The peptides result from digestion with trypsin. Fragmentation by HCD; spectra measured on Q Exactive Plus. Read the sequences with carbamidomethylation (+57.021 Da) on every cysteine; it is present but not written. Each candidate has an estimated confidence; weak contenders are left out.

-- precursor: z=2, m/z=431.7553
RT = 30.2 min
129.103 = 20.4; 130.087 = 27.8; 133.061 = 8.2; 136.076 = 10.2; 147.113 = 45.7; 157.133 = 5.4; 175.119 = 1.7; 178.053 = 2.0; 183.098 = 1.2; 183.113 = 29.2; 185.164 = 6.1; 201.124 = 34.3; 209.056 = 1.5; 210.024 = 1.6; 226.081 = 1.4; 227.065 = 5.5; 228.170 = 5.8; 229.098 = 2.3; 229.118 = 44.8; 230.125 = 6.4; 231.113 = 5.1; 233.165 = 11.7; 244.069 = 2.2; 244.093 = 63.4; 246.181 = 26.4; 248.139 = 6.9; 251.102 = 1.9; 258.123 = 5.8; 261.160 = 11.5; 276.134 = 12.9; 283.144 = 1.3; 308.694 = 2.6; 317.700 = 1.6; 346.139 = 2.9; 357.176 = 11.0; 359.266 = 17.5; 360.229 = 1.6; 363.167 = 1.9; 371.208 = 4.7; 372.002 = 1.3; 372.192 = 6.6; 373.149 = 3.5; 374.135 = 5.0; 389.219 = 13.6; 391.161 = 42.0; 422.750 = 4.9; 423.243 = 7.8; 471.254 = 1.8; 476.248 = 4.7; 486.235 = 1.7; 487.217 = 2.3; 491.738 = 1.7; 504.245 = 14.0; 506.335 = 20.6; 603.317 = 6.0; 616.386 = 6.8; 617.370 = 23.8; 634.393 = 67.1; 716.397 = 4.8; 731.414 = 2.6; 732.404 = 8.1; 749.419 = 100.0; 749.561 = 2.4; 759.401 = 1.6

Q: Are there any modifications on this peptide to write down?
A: No, nothing to report.

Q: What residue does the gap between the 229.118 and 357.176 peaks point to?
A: Delta = 128.058; match: glutamine (Q) (residue mass 128.059).

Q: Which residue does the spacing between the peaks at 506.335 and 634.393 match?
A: With a residue mass of 128.059, glutamine (Q) matches the gap of 128.058.

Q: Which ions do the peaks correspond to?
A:
ion	m/z
y_1-H2O	129.103
y_1-NH3	130.087
y_1	147.113
a_2	201.124
y_2-H2O	228.170
b_2	229.118
internal FL-CO	233.165
internal DQ	244.093
y_2	246.181
internal QF-CO	248.139
internal FL	261.160
internal QF	276.134
y_5(2+)	317.700
b_3	357.176
y_3	359.266
internal FLV	360.229
internal QFL	389.219
internal DQF	391.161
parent-H2O(2+)	422.750
parent-NH3(2+)	423.243
a_4	476.248
b_4-H2O	486.235
b_4-NH3	487.217
b_4	504.245
y_4	506.335
y_5-NH3	617.370
y_5	634.393
b_6	716.397
y_6-H2O	731.414
y_6	749.419

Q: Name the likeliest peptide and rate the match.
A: {"LDQFLVK": "confident, 99%"}

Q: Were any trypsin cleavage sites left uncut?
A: Zero missed sites.

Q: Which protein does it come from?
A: RCR-type E3 ubiquitin transferase (DDB_G0284853, Q54P29), residues 2079 to 2085.